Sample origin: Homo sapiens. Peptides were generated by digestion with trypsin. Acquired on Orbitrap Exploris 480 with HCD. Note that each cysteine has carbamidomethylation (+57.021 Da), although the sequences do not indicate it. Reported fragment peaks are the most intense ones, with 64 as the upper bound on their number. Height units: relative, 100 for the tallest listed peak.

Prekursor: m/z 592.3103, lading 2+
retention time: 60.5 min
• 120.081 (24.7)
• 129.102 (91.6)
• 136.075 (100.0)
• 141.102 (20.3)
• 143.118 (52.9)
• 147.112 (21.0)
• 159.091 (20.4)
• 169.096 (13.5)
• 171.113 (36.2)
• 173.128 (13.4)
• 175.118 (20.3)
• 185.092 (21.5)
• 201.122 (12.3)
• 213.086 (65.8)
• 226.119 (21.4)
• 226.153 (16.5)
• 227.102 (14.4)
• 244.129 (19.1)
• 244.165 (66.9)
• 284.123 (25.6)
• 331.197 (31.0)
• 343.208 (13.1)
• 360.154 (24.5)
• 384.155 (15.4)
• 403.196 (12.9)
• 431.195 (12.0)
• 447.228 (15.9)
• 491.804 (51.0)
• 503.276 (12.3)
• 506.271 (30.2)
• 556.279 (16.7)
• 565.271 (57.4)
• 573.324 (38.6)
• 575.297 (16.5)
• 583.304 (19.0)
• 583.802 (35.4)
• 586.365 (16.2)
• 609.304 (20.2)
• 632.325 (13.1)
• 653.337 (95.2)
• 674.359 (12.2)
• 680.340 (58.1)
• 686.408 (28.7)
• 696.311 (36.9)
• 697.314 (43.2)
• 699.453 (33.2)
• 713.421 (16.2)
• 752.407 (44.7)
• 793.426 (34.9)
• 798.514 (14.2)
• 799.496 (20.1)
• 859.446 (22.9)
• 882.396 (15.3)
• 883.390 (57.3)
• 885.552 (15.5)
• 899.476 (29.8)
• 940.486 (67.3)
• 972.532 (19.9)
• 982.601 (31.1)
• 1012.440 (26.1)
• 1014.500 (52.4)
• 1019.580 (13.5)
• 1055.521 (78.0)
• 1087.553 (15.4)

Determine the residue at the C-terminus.
Lysine [K].

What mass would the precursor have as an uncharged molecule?
First m/z − 1.00728, then × 2: 1182.606 Da.

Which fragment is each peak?
129.102 (y1-H2O), 1055.521 (y9), 940.486 (y8), 244.165 (y2), 680.340 (y6), 583.802 (p-NH3(2+)), 793.426 (y7), 331.197 (y3), 120.081 (imm F), 226.119 (b2-H2O), 147.112 (y1), 609.304 (y5), 244.129 (b2), 583.304 (p-H2O(2+)), 226.153 (y2-H2O), 227.102 (b2-NH3)

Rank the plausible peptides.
{"KDFLAMFSPK": "very high"}
Probably mixed in: APDFVFYAPR (2+), giving 169.096 (b2), 175.118 (y1), 284.123 (b3), 343.208 (y3), 506.271 (y4), 653.337 (y5), 752.407 (y6), 899.476 (y7), 1014.500 (y8)